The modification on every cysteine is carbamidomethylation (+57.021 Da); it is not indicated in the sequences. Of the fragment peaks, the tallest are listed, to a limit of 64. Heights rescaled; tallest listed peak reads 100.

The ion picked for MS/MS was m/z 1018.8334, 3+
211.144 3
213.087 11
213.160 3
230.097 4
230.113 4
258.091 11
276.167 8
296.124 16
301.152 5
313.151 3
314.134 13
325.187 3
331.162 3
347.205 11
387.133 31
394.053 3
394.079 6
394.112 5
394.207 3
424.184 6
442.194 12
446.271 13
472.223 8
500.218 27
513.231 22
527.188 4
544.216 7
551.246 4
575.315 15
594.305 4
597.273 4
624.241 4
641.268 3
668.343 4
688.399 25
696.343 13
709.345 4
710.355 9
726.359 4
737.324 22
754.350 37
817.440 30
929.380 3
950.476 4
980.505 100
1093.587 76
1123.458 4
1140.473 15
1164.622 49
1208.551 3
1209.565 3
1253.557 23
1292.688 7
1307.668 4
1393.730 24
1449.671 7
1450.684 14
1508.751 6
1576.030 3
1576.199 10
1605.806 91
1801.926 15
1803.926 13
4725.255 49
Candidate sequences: {"WAGDNPIPCEIPVPDTQAIYEIEVATR": "very strong, 99%"}
PTMs: only the fixed ones | Monoisotopic mass: 3053.4804 Da | Intensity explained: 83% | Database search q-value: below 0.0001 | Protein: Ig-like domain-containing protein (A0A5K4FAN4) | Position in protein: 1013-1039 | Taxon: Schistosoma mansoni | Neutral mass: 3053.478 Da
Explained peaks: PI internal = 211.144, PD internal = 213.087, PC-CO internal = 230.097, TQ internal = 230.113, PC internal = 258.091, y2 = 276.167, PDT-H2O internal = 296.124, TQA internal = 301.152, PDT internal = 314.134, NPI internal = 325.187, y3 = 347.205, PCE internal = 387.133, PDTQ internal = 442.194, y4 = 446.271, IPCE internal = 500.218, PDTQA internal = 513.231, b5-NH3 = 527.188, b5 = 544.216, y5 = 575.315, PIPCE internal = 597.273, b6-NH3 = 624.241, b6 = 641.268, y6 = 688.399, PCEIPV internal = 696.343, PIPCEI internal = 710.355, a7 = 726.359, b7-NH3 = 737.324, b7 = 754.350, y7 = 817.440, y8 = 980.505, y9 = 1093.587, b10-NH3 = 1123.458, b10 = 1140.473, y10 = 1164.622, b11 = 1253.557, y11 = 1292.688, y12 = 1393.730, b13 = 1449.671, y13 = 1508.751, y14 = 1605.806, y16 = 1801.926

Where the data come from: Origin (species): Schistosoma mansoni. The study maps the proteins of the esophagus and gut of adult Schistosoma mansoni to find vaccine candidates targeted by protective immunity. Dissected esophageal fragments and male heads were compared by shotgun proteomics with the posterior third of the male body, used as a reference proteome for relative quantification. Sample conditions: material: esophageal fragment; time: adult, 45 days after mouse infection. Enzymatic digestion was performed using trypsin.